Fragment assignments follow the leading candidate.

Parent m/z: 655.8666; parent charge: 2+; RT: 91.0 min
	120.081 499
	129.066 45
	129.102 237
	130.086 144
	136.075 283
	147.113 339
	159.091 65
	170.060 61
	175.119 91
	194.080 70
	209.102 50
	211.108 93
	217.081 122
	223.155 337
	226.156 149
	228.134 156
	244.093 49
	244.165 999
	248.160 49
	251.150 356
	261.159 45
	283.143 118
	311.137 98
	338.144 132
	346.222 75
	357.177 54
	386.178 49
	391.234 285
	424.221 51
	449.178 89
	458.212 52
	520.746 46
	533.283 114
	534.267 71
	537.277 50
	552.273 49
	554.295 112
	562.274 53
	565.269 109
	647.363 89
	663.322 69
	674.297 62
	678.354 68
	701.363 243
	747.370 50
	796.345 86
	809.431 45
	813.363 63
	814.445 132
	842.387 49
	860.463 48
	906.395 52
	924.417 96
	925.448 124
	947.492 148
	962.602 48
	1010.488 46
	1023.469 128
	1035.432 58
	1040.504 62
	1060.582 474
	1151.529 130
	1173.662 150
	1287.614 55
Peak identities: 175.119 y1 | 223.155 a2 | 251.150 b2 | 346.222 b3-18 | 533.283 y4 | 747.370 y6 | 860.463 y7 | 947.492 y8 | 1060.582 y9 | 1173.662 y10
ID: HLLSLVDVMQR
Confidence in the match: firm, 99%
Modified residues: none; Elemental formula: C57H99N17O16S; Precursor error: +0.8 ppm; Intensity explained: 22%; Cleavages seen: 7 of 10; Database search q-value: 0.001; Protein: von Willebrand factor (VWF, P04275); Taxon: Homo sapiens; Neutral mass: 1309.719 Da; Specificity: one end was not made by the enzyme

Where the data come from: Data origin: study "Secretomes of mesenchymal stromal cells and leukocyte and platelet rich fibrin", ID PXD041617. Species: Homo sapiens. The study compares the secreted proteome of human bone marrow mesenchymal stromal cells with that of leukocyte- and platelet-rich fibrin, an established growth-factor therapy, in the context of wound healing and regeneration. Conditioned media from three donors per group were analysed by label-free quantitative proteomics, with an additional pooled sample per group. Recorded for this sample: material: L-PRF conditioned medium; extract: conditioned medium, 3 kDa ultrafiltration. Proteolytic enzyme: trypsin. Run on LTQ Orbitrap Elite, fragmented with HCD.